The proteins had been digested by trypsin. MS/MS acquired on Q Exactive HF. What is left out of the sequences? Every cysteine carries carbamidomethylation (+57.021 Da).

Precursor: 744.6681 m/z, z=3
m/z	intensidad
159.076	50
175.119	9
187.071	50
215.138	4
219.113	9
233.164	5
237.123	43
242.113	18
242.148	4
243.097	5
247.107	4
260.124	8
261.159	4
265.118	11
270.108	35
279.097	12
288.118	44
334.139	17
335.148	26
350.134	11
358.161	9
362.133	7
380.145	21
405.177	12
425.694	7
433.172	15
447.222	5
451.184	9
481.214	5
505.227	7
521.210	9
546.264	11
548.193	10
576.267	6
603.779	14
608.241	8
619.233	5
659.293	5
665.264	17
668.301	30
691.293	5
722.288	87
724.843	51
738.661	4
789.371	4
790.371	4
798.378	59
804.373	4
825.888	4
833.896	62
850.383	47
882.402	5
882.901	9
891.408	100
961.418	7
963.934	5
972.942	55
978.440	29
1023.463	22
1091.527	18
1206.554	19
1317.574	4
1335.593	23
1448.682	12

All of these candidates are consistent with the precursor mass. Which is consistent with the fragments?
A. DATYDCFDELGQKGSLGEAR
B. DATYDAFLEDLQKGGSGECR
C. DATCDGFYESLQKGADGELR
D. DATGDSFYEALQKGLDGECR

B (DATYDAFLEDLQKGGSGECR). Series b and y, matched ions: 8 for A, 25 for B, 5 for C and 7 for D.

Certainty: 99%
Annotated peaks: 175.12: y1 | 335.15: y2 | 521.21: y4 | 608.24: y5 | 665.26: y6 | 722.29: y7 | 850.38: y8 | 425.69: y8 2+ | 978.44: y9 | 1091.53: y10 | 546.26: y10 2+ | 1206.55: y11 | 603.78: y11 2+ | 1335.59: y12 | 668.30: y12 2+ | 1448.68: y13 | 724.84: y13 2+ | 798.38: y14 2+ | 833.90: y15 2+ | 891.41: y16 2+ | 972.94: y17 2+ | 1023.46: y18 2+ | 187.07: b2 | 288.12: b3 | 451.18: b4 | 961.42: y9-NH3 | 481.21: y9-NH3 2+ | 1317.57: y12-H2O | 659.29: y12-H2O 2+ | 789.37: y14-H2O 2+ | 882.40: y16-H2O 2+ | 882.90: y16-NH3 2+ | 963.93: y17-H2O 2+ | 270.11: b3-H2O | 433.17: b4-H2O | 548.19: b5-H2O | 619.23: b6-H2O | 159.08: a2 | 260.12: a3 | 738.66: precursor-H2O 3+ | 219.11: internal AF | 233.16: internal FL-CO | 237.12: internal TY-CO | 242.15: internal LQ | 247.11: internal TY-H2O | 261.16: internal FL | 265.12: internal TY | 279.10: internal YD | 334.14: internal DAF | 350.13: internal YDA | 358.16: internal LED | 362.13: internal TYD-H2O | 380.15: internal TYD | 447.22: internal DAFL | 505.23: internal FLED